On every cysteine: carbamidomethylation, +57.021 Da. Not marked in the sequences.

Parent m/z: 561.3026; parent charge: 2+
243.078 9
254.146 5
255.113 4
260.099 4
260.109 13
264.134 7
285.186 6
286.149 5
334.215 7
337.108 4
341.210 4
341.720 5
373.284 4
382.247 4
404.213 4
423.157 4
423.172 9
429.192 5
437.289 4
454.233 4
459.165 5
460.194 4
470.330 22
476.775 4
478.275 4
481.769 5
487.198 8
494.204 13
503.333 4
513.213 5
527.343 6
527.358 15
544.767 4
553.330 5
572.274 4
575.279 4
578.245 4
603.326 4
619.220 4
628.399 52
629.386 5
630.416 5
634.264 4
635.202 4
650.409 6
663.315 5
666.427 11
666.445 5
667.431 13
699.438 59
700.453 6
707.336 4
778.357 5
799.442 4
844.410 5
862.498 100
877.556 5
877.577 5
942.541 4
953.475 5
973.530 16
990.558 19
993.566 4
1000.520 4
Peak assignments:
  373.284 y3
  470.330 y4
  527.358 y5
  628.399 y6
  699.438 y7
  862.498 y8
  990.558 y9
  260.109 b2
  423.172 b3
  494.204 b4
  973.530 y9-NH3
  243.078 b2-NH3
  634.264 b6-H2O
  844.410 b8-H2O
Call: MQYATGPLLK
Posterior probability: 99%
Intensity explained: 58% | Backbone bonds with an ion: 7 of 9 | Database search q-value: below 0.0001 | Source protein: Thioredoxin reductase-like selenoprotein T (SELENOT, P62341) | Protein positions: 33-42 | Organism: Homo sapiens | Observed mass: 1120.591 Da | Order taken from the database: L8-K10

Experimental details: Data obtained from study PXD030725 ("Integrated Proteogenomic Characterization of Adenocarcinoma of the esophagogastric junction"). Sample: Homo sapiens. Experimental condition: material: esophagogastric junction tissue. Protease for the digest: trypsin. Instrument | autoflex.